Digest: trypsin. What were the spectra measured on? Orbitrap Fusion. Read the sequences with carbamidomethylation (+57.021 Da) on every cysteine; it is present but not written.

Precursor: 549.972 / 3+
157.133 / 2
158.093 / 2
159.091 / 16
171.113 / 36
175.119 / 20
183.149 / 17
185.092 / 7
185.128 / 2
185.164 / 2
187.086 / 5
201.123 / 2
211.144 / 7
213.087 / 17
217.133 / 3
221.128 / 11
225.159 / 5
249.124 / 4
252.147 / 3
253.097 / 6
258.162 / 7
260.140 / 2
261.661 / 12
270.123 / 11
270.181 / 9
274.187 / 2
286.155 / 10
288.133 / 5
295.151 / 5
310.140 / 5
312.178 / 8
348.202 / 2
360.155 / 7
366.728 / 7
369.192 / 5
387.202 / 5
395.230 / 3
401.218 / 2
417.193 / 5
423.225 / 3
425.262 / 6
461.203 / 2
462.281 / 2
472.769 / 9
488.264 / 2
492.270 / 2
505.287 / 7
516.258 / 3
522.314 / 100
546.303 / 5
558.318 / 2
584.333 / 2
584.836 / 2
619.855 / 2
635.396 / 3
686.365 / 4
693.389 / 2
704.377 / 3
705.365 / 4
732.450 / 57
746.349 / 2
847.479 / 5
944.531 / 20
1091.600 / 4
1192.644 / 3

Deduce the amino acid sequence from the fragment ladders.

Charge 3+ and m/z 549.972 put the neutral mass of the precursor at 1646.894 Da.

y ions, from the C-terminus, starting at water plus a proton (19.018):
y1 175.119: +156.101 = R
y2 312.178: +137.059 = H
y3 425.262: +113.084 = L/I
y4 522.314: +97.052 = P
y5 635.396: +113.082 = L/I
y6 732.450: +97.054 = P
y7 847.479: +115.029 = D
y8 944.531: +97.052 = P
y9 1091.600: +147.069 = F
y10 1192.644: +101.044 = T
What is left from the last y ion to MH+: 455.26 = a gap, not read here

Series: b; read from: N-terminus; start: a proton (1.007):
b2 171.113: +170.106 = possibly A + V, or G + L/I
b3 270.181: +99.068 = V
b 704.377: +434.196 = a gap, not read here

From b 270.181, y 1192.644 and the neutral mass: 186.08 = W

Partial sequence: <170.106>VWTFPDPLPLHR. Leu and Ile weigh the same, so both are written L.

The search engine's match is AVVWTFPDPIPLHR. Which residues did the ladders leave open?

AV weighs 170.106, for the gap of 170.106.
The peptide's calculated mass is 1646.893 Da.

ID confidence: 0.99
Peak identities:
  175.119 y1
  312.178 y2
  425.262 y3
  522.314 y4
  261.661 y4^2
  635.396 y5
  732.450 y6
  366.728 y6^2
  847.479 y7
  944.531 y8
  472.769 y8^2
  1091.600 y9
  546.303 y9^2
  1192.644 y10
  171.113 b2
  270.181 b3
  704.377 b6
  158.093 y1-17
  295.151 y2-17
  505.287 y4-17
  686.365 b6-18
  183.149 internal-PI-28
  185.092 internal-PD-28
  211.144 internal-PI
  213.087 internal-PD
  221.128 internal-TF-28
  249.124 internal-TF
  258.162 internal-VW-28
  260.140 internal-WT-28
  270.123 internal-WT-18
  286.155 internal-VW
  288.133 internal-WT
  310.140 internal-PDP
  348.202 internal-PLH
  360.155 internal-FPD
  369.192 internal-VWT-18
  387.202 internal-VWT
  423.225 internal-PDPI
  461.203 internal-TFPD
  159.091 imm. W